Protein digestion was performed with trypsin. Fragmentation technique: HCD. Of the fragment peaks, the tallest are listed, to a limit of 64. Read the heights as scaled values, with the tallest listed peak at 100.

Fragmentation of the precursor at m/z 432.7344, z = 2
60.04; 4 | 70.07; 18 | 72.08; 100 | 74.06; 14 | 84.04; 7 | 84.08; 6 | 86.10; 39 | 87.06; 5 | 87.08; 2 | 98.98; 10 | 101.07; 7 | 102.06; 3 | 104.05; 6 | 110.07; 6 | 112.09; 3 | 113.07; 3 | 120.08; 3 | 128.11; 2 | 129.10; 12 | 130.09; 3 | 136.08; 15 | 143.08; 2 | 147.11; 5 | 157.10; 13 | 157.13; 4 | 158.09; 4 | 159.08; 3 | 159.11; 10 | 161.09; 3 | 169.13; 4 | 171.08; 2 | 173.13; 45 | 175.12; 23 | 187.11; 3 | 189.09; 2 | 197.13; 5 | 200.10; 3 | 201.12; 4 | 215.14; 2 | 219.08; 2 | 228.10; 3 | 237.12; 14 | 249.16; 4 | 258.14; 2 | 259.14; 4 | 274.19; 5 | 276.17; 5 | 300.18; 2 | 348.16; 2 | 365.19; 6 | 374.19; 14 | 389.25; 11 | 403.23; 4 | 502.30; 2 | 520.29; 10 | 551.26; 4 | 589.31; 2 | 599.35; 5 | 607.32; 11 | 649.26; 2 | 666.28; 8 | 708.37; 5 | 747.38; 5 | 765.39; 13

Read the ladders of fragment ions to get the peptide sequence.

Precursor m/z = 432.7344, charge = 2+, neutral mass = 863.454 Da.

y series from the C-terminal end, starting value H2O + H+ (19.018):
y1 175.12: +156.10 = R
y2 276.17: +101.05 = T
y3 389.25: +113.08 = L/I
y4 520.29: +131.04 = M
y5 607.32: +87.03 = S
y6 708.37: +101.05 = T
y7 765.39: +57.02 = G
Subtract the last y ion from the whole peptide (MH+): 99.07 = V

b series read N-terminus first; origin at a proton (1.007):
b 157.10: +156.09 = maybe R, or G + V; order not shown
b 258.14: +101.04 = T
b 589.31: +331.17 = a gap of unknown composition
What remains between the final b ion and the whole peptide (MH+, less water)? 257.14 = maybe E + K, or R + T; order not shown

We match the spectrum to VGTSMLTR, calculated mass 863.453 Da. Note that the steps do not separate L from I.

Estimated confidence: near certain
Identified fragments:
60.04: S immonium
72.08: V immonium
74.06: T immonium
86.10: L/I immonium
104.05: M immonium
112.09: R-NH3 immonium
129.10: a2
157.10: b2
158.09: y1-NH3
159.08: int(GT)
161.09: int(TS-CO)
171.08: int(TS-H2O)
175.12: y1
189.09: int(TS)
197.13: int(LT-H2O)
215.14: int(LT)
219.08: int(SM)
258.14: b3
259.14: y2-NH3
276.17: y2
374.19: y7-H2O^2
389.25: y3
520.29: y4
589.31: b6
607.32: y5
708.37: y6
747.38: y7-H2O
765.39: y7